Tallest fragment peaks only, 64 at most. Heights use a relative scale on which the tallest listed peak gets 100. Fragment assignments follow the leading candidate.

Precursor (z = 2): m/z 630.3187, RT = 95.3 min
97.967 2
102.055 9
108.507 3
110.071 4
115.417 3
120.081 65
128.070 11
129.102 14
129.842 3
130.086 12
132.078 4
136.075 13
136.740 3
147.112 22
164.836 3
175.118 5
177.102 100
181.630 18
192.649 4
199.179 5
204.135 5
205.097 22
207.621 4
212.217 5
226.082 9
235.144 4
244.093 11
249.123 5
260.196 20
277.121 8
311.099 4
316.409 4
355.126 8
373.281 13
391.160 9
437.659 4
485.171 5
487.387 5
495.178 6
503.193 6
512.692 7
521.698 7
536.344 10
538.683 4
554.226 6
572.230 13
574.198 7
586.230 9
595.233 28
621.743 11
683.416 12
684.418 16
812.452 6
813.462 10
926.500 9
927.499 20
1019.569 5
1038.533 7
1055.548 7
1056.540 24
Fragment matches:
| m/z | ion |
|---|---|
| 147.11 | y1 |
| 260.20 | y2 |
| 373.28 | y3 |
| 536.34 | y4 |
| 683.42 | y5 |
| 812.45 | y6 |
| 926.50 | y7 |
| 1055.55 | y8 |
| 205.10 | b2 |
| 129.10 | y1-H2O |
| 130.09 | y1-NH3 |
| 177.10 | a2 |
| 226.08 | int EN-H2O |
| 244.09 | int EN |
| 249.12 | int FE-CO |
| 277.12 | int FE |
| 391.16 | int FEN |
| 554.23 | int NEFY |
| 102.06 | Imm-E |
| 120.08 | Imm-F |
| 136.08 | Imm-Y |
Suggested sequence: GFENEFYLLK, near certain
Elemental formula: C61H86N12O17; Calculated monoisotopic mass: 1258.6234 Da; Explained intensity: 56%; Precursor neutral mass: 1258.623 Da; Order taken from the database: G1-F2

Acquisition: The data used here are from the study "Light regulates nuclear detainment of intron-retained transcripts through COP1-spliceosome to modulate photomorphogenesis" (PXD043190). The sample comes from Arabidopsis thaliana. Conditions of this sample: genotype: DCS2 overexpression (YFP tag); treatment: immunoprecipitation bait DCS2 (YFP tag). For digestion, trypsin was used. Spectra from Orbitrap Fusion, fragmentation method HCD.